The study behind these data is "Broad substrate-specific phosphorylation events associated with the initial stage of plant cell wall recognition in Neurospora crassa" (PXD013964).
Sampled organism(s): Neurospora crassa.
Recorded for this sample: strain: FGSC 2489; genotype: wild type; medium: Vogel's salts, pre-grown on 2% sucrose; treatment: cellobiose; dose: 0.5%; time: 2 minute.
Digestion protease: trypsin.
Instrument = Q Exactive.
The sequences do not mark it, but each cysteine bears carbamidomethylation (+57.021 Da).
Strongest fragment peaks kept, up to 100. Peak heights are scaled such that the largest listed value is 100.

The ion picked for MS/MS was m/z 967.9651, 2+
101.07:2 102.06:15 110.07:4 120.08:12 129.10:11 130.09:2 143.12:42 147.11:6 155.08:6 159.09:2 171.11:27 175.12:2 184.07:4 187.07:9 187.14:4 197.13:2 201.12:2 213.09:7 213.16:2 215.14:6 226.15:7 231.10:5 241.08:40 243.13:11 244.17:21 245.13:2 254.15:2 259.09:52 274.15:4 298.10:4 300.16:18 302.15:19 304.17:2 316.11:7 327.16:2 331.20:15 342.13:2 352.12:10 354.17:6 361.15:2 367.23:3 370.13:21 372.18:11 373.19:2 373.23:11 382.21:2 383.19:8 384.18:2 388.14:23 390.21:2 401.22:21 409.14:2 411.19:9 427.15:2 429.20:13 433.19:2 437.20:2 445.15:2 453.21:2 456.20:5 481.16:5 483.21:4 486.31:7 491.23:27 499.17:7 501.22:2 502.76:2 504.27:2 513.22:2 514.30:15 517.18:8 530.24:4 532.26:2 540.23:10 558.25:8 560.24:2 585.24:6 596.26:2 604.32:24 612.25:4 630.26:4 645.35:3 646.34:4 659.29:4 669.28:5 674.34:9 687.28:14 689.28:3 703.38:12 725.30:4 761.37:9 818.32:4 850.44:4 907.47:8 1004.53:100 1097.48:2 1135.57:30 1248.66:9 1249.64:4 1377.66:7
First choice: GIEEEEIMPGFVLCSPK 99%
Mods: only the fixed ones | Precursor error: -0.5 ppm | Backbone bonds with an ion: 15 of 16 | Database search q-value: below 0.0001 | Protein: Elongation factor 1-alpha (NCU04790, V5IKU8) | Measured neutral mass: 1933.916 Da | Residues the ladder does not order: G1-I2
Identified fragments: 147.11 y1 +K | 244.17 y2 +P | 331.20 y3 +S | 491.23 y4 +C | 604.32 y5 +L | 703.38 y6 +V | 850.44 y7 +F | 907.47 y8 +G | 1004.53 y9 +P | 502.76 y9 2+ | 1135.57 y10 +M | 1248.66 y11 +I | 171.11 b2 +GI | 300.16 b3 +E | 429.20 b4 +E | 558.25 b5 +E | 687.28 b6 +E | 129.10 y1-H2O | 130.09 y1-NH3 | 226.15 y2-H2O | 411.19 b4-H2O | 540.23 b5-H2O | 669.28 b6-H2O | 143.12 a2 | 530.24 a5 | 659.29 a6 | 155.08 internal-PG | 213.16 internal-VL | 215.14 internal-IE-CO | 231.10 internal-EE-CO | 241.08 internal-EE-H2O | 243.13 internal-IE | 245.13 internal-IM | 259.09 internal-EE | 302.15 internal-PGF | 304.17 internal-GFV | 354.17 internal-IEE-H2O | 361.15 internal-LCS | 370.13 internal-EEE-H2O | 372.18 internal-IEE | 373.19 internal-VLC | 388.14 internal-EEE | 401.22 internal-PGFV | 433.19 internal-MPGF | 514.30 internal-PGFVL | 517.18 internal-EEEE | 674.34 internal-PGFVLC | 102.06 Imm-E | 120.08 Imm-F